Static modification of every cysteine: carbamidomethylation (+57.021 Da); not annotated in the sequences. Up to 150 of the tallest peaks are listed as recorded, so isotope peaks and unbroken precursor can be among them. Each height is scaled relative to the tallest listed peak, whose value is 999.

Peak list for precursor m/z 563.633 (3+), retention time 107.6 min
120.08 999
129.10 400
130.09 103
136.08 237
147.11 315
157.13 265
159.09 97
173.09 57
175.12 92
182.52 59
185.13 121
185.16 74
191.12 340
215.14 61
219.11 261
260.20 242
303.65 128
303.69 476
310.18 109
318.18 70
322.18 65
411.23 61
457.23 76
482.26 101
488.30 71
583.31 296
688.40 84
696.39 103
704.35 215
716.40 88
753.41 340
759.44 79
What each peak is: 147.11 is y1; 310.18 is y2; 411.23 is y3; 482.26 is y4; 583.31 is y5; 696.39 is y6; 753.41 is y7; 219.11 is b2; 318.18 is b3; 129.10 is y1-H2O; 130.09 is y1-NH3; 191.12 is a2; 157.13 is int LA-CO; 173.09 is int AT; 185.13 is int LA; 215.14 is int TL; 120.08 is imm. F; 136.08 is imm. Y
Top candidate: AFVATLADFGLTATYK
Confidence in the match: high
Modifications: none | Formula: C80H121N17O23 | Theoretical neutral mass: 1687.8821 Da | Matched intensity: 70% | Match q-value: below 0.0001 | Organism: Streptococcus mutans | Order not fixed by the main ion series: A1-F2, A4-F9

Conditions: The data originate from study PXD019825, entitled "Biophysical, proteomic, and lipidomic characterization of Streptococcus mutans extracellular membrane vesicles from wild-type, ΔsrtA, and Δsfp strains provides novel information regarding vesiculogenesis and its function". Species of origin: Streptococcus mutans serotype C. The sample: material: cytoplasmic membrane; medium: Terleckyj defined medium; genotype: wild type. The peptides result from digestion with trypsin. Measured on Q Exactive HF.